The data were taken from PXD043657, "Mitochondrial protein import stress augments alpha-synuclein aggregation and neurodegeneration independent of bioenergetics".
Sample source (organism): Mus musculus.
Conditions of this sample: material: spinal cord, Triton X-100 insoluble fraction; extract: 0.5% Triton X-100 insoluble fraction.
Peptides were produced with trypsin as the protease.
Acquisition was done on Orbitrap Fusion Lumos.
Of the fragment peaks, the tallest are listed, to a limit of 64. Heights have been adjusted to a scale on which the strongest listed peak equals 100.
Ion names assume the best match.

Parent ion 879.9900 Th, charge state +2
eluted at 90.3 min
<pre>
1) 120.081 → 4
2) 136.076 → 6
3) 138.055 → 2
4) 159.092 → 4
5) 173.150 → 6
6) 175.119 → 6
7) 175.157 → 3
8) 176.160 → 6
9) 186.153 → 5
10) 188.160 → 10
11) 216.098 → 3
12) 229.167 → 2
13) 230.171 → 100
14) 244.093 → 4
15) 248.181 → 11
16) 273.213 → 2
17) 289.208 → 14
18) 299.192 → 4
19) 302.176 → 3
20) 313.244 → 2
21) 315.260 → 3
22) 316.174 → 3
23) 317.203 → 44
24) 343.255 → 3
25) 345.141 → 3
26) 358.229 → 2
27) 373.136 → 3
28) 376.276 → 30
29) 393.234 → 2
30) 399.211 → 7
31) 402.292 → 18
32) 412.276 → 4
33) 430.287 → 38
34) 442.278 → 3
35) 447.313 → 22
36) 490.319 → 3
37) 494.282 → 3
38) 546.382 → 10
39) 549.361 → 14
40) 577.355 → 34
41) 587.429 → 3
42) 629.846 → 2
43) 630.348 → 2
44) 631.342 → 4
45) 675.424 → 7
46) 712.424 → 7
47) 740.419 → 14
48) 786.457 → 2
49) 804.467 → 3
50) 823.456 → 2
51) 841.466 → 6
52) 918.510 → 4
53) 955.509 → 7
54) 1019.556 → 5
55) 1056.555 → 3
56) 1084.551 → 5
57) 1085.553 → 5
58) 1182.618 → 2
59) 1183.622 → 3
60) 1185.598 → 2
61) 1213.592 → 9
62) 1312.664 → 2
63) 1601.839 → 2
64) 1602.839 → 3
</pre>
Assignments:
  376.276 y1
  447.313 y2
  546.382 y3
  675.424 y4
  804.467 y5
  918.510 y6
  1019.556 y7
  1182.618 y8
  317.203 b1
  430.287 b2
  577.355 b3
  740.419 b4
  841.466 b5
  955.509 b6
  1084.551 b7
  1213.592 b8
  1312.664 b9
  786.457 y5-H2O
  412.276 b2-H2O
  823.456 b5-H2O
  289.208 a1
  402.292 a2
  549.361 a3
  712.424 a4
  1056.555 a7
  1185.598 a8
  216.098 int. TN
  244.093 int. NE
  345.141 int. TNE
  373.136 int. NEE
  120.081 imm F
  136.076 imm Y
  230.171 tag ion
  1085.553 b7 M+1
  1183.622 y8 M+1
Rank 1: [TMT6plex]-SLFYTNEEVAK[TMT6plex]
Certainty: 99%
Competing matches: n/a
Modified residues: a TMT 6/10/11-plex tag on the N-terminus and a TMT 6/10/11-plex tag on K11; Molecular formula: C75[13C]8H129N15[15N]2O24; Calculated monoisotopic mass: 1757.9605 Da; Bonds covered: 10 of 10; Organism: Mus musculus; Cleavage: one end was not made by the enzyme